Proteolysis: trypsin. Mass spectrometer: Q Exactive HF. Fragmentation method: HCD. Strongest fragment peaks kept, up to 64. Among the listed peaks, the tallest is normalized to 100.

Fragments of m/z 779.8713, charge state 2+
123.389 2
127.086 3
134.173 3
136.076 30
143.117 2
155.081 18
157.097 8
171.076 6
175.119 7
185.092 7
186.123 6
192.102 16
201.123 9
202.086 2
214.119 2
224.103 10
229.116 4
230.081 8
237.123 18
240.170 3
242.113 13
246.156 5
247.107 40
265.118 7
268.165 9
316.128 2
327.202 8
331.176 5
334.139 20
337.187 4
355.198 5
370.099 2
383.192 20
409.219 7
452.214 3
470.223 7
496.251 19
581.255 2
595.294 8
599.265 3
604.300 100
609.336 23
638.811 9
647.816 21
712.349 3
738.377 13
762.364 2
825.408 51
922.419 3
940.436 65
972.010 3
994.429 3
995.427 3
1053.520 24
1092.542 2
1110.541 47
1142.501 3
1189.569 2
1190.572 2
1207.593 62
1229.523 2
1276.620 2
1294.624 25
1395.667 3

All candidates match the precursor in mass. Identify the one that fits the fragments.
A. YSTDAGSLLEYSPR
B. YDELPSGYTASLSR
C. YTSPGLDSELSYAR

Best fit: C
Matched b and y ion counts: 4 for A, 2 for B and 16 for C.

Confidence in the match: 99%
Peak labels:
int. PG-CO 127.09
imm. Y 136.08
int. PG 155.08
int. SP-CO 157.10
y1 175.12
int. SP 185.09
int. LS 201.12
int. SPG-H2O 224.10
int. LD 229.12
a2 237.12
int. SPG 242.11
y2 246.16
b2-H2O 247.11
b2 265.12
int. PGL 268.17
b3-H2O 334.14
int. SPGL 355.20
int. PGLD 383.19
y3 409.22
int. PGLDS 470.22
y4 496.25
y11-H2O++ 595.29
int. PGLDSE 599.27
y11++ 604.30
y5 609.34
y12-H2O++ 638.81
y12++ 647.82
y6 738.38
y7 825.41
y8-H2O 922.42
y8 940.44
y9 1053.52
y10 1110.54
y11-NH3 1190.57
y11 1207.59
y12-H2O 1276.62
y12 1294.62
y13 1395.67